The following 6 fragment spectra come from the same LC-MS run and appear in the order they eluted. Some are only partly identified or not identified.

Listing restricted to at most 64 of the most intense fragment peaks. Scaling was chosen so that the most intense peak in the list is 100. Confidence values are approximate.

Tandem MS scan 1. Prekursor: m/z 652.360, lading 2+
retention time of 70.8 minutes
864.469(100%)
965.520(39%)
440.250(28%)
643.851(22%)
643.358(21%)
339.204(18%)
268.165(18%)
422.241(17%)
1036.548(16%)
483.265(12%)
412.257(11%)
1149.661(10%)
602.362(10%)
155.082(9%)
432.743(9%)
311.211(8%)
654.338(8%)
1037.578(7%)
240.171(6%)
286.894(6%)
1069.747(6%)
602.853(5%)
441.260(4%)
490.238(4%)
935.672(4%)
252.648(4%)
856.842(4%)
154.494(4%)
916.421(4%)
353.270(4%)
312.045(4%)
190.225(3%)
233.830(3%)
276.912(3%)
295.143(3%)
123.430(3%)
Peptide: GPLATPIGK[Succinyl]GHR, probable, 90%
Fragment assignments: y5 = 654.338, y7 = 864.469, y7++ = 432.743, y8 = 965.520, y8++ = 483.265, y9 = 1036.548, b2 = 155.082, b3 = 268.165, b4 = 339.204, b5 = 440.250, b5-H2O = 422.241, a3 = 240.171, a4 = 311.211, a5 = 412.257, prec-H2O++ = 643.358, prec-NH3++ = 643.851

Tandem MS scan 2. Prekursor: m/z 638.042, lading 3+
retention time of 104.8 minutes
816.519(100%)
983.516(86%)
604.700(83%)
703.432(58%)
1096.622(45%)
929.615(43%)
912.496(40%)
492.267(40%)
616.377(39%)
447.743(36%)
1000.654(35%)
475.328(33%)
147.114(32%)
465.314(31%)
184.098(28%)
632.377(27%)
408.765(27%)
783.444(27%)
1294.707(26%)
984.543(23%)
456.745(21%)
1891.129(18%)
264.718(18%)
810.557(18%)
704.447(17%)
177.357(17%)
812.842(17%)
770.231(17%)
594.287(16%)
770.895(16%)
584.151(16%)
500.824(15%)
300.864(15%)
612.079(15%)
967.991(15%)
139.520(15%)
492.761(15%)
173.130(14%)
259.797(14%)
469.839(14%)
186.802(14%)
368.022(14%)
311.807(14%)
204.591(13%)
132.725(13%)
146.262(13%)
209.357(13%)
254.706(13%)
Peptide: SIRPLDTEAIIK[Succinyl]TVKK, probable, 85%
Fragment assignments: y1 = 147.114, y4 = 475.328, y5 = 703.432, y6 = 816.519, y6++ = 408.765, y7 = 929.615, y7++ = 465.314, y8 = 1000.654, y8++ = 500.824, b7 = 783.444, b8 = 912.496, b8++ = 456.745, b9 = 983.516, b9++ = 492.267, b10 = 1096.622, b8-H2O++ = 447.743, a2 = 173.130, prec-NH3+++ = 632.377

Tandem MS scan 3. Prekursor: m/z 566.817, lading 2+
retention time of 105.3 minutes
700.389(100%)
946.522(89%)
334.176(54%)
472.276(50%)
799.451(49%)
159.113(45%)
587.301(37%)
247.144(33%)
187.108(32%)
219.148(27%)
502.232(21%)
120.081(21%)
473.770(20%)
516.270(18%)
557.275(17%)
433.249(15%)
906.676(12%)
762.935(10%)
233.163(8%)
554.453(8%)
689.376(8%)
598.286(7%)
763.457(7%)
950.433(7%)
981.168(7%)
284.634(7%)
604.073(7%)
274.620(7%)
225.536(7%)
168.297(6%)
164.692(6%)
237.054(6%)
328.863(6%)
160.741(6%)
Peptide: SVFVIDPKK[Succinyl], uncertain, 60%; SVFVIDPK[Succinyl]K, outside chance, 35%
Localization is not certain.
Fragment assignments for the first candidate: y3 = 472.276, y4 = 587.301, y5 = 700.389, y6 = 799.451, y7 = 946.522, y7++ = 473.770, b2 = 187.108, b3 = 334.176, b4 = 433.249, a2 = 159.113, int(VF-CO) = 219.148, int(VF) = 247.144, imm(F) = 120.081

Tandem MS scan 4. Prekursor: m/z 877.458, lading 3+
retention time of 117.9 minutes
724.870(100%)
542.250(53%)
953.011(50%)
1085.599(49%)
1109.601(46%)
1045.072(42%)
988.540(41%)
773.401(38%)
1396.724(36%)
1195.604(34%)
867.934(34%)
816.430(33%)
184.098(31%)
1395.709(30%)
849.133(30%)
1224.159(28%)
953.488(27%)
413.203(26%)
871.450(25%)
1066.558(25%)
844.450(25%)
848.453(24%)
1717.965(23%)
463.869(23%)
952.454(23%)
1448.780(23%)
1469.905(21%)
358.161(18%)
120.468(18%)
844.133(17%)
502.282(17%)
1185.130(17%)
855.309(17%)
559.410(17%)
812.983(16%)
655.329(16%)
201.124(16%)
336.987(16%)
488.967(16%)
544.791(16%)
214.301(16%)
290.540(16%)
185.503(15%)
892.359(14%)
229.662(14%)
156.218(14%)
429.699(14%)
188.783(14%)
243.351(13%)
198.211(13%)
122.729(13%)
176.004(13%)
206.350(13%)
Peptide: SPK[Succinyl]ELATEILPHEPTNVPESTLK, probable, 90%
Fragment assignments: y9 = 988.540, y10 = 1085.599, y13 = 1448.780, y13++ = 724.870, y17++ = 953.011, y19++ = 1045.072, y20++ = 1109.601, y22+++ = 848.453, b3 = 413.203, b4 = 542.250, b5 = 655.329, b13++ = 773.401, prec-H2O+++ = 871.450

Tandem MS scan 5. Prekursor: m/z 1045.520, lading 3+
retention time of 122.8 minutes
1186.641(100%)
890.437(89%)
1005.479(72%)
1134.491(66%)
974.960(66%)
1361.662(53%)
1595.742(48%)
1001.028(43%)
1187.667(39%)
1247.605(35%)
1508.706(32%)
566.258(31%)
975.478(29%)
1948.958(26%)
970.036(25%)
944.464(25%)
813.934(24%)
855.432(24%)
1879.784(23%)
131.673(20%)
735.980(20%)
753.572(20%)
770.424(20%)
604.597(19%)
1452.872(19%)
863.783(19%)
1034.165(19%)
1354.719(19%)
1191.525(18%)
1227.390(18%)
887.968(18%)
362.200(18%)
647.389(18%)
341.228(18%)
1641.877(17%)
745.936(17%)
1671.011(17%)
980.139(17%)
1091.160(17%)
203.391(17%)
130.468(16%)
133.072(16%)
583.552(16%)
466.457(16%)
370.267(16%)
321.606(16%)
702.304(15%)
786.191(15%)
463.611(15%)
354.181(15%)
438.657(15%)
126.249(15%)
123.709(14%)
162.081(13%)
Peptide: LHPVVTPK[Succinyl]DVPANASFNLEDPNIDFER, probable, 90%
Fragment assignments: y4 = 566.258, y7 = 890.437, y8 = 1005.479, y9 = 1134.491, y10 = 1247.605, y12 = 1508.706, y13 = 1595.742, y17++ = 974.960, b6 = 647.389, b10 = 1186.641, b12 = 1354.719, b14++ = 770.424, b15++ = 813.934, b18++ = 1001.028, int(PANA) = 354.181

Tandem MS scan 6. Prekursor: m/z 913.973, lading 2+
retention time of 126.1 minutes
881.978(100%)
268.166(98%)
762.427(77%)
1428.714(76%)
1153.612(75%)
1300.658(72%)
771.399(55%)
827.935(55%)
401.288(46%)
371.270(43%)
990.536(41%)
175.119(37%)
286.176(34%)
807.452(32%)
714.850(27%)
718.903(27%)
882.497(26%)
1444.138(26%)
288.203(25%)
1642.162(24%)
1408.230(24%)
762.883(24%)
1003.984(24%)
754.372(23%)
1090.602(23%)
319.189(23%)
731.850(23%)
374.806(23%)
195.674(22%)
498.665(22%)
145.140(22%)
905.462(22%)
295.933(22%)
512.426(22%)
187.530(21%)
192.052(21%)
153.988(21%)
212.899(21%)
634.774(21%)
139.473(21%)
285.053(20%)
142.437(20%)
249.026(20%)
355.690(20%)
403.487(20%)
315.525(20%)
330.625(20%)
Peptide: ATLLQM[Oxidation]YK[Succinyl]DM[Oxidation]VIIR, secure, 99%
Fragment assignments: y1 = 175.119, y2 = 288.203, y3 = 401.288, y6 = 762.427, y7 = 990.536, y8 = 1153.612, y9 = 1300.658, y10 = 1428.714, y10++ = 714.850, y11++ = 771.399, y12++ = 827.935, b3 = 286.176, y11-NH3++ = 762.883, b3-H2O = 268.166, prec-CH4SO++ = 881.978, prec-NH3++ = 905.462

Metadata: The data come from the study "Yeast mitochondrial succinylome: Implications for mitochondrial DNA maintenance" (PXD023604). The sample is from Saccharomyces cerevisiae. The digest was prepared with trypsin. Acquisition: HCD on LTQ Orbitrap Elite.